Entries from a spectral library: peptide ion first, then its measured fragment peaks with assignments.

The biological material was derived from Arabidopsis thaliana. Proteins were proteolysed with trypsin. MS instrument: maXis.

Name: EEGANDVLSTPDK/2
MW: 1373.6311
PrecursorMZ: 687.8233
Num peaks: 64
227.175 26
241.081 25 b2-H2O
276.154 17
288.201 16
298.102 18 b3-H2O
314.170 27
323.173 14
327.169 15
329.157 24
339.166 14
341.146 14
358.163 16
359.192 45 y3
369.142 17 b4-H2O
372.179 17
373.212 25
401.218 15
417.242 17
459.258 15
460.239 38 y4
460.280 17
467.714 16
468.249 15
492.263 18
496.275 16
498.260 17
503.253 15
514.292 19
528.268 19
529.254 17 y5-H2O
532.274 15
539.253 15
539.314 15
547.270 23 y5
578.290 42
591.283 16
598.208 29 b6-H2O
632.300 19
649.328 57
660.352 64 y6
667.321 17
669.295 20
670.352 15
670.374 15
672.347 19
676.363 22
685.422 27
685.827 22
690.367 58
691.335 19
702.322 18
745.383 32
759.426 43 y7
778.374 36
858.468 42
865.404 53
874.454 35 y8
927.442 24
929.535 15
952.433 100
988.493 21 y9
1040.470 45
1116.552 47 y11
1152.548 48
Probability: 99%

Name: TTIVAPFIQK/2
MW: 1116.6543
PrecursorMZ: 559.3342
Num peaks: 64
217.134 17
221.122 10
231.114 11
232.135 12
234.122 11
239.149 9
242.149 27
243.082 11
243.111 8
245.129 23
258.144 20 y2-NH3
275.173 15 y2
276.136 8
280.098 8
286.138 18
298.172 18 b3-H2O
313.188 67
316.166 22 int(APF)
316.690 12 y5^2+
326.171 11
330.216 11
343.162 9
351.175 21
355.237 22
358.150 9
358.211 27 int(PFI)
359.239 10
373.238 9
375.198 11
376.175 8
379.171 14
381.249 8 int(IVAP)
388.253 21 y3
391.196 8
397.245 11 b4-H2O
401.255 12
411.227 9
430.239 10
436.207 8
453.190 8
486.272 8 int(PFIQ)
487.257 11
504.282 9
532.780 18
535.323 20 y4
557.308 18
561.291 10
567.290 10
592.312 9
605.290 10
632.374 60 y5
669.359 11
684.398 8
686.383 100 y6-NH3
703.410 49 y6
705.430 9
767.479 30
802.484 29 y7
823.436 8
893.397 16
911.466 8
915.560 9 y8
967.490 16
1065.548 10
Probability: 99%